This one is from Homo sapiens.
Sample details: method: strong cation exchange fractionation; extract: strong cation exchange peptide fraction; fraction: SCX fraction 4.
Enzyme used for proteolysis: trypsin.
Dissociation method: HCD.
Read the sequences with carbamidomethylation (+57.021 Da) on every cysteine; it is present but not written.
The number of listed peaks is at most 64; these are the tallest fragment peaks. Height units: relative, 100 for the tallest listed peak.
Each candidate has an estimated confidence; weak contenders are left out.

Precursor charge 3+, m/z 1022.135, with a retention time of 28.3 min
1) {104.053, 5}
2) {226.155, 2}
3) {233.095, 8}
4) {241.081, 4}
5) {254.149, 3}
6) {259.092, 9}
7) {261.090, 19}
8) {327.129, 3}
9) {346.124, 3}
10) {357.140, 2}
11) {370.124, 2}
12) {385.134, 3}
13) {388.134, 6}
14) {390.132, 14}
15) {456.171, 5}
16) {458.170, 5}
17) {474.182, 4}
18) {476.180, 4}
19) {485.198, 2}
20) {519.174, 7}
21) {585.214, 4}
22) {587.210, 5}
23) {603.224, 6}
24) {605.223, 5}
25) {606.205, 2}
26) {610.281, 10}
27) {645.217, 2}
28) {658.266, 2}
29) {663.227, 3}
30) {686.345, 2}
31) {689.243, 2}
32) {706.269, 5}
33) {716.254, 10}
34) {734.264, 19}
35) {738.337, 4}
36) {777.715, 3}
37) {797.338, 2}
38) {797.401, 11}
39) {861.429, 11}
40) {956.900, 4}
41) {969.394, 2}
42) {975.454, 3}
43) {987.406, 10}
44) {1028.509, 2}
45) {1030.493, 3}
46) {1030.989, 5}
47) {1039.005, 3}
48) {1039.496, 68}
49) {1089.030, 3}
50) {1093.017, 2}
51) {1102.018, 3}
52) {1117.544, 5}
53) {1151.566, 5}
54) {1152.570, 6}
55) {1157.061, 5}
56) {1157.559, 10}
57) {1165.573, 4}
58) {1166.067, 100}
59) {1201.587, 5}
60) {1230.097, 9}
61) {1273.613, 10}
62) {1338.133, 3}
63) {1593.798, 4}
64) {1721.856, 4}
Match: MEEESGAPGVPSGN[Deamidated]GAPGPKGEGERPAQNEK - 90%
Calculated monoisotopic mass: 3063.3840 Da
Protein: Heterogeneous nuclear ribonucleoprotein M (HNRNPM, P52272)
Protein positions: 18-48
Assignments: y24 2+ 1166.07, y21 2+ 1039.50, b7 734.26, b2 261.09, b3 390.13, y17 2+ 861.43, y15 2+ 797.40, y27 2+ 1273.61, b7-H2O 716.25, b10 987.41, y10 1157.56, y26 2+ 1230.10, int(EE) 259.09, a2 233.10, b4 519.17, int(EEE) 388.13, y23 2+ 1117.54, y24-H2O 2+ 1157.06, y25 2+ 1201.59, imm. M 104.05, y21-NH3 2+ 1030.99, a7 706.27, y17 1721.86, y15 1593.80, int(EE-H2O) 241.08, y22 2+ 1089.03, int(EES) 346.12, b6 663.23, int(PGV) 254.15, y21-H2O 2+ 1030.49, y28 2+ 1338.13, b5 606.21, int(PSGN[Deamidated]) 357.14, b10-H2O 969.39, y9 1028.51, int(PSGN[Deamidated]GA) 485.20, b6-H2O 645.22, y6 686.35, int(EEE-H2O) 370.12, int(PK) 226.16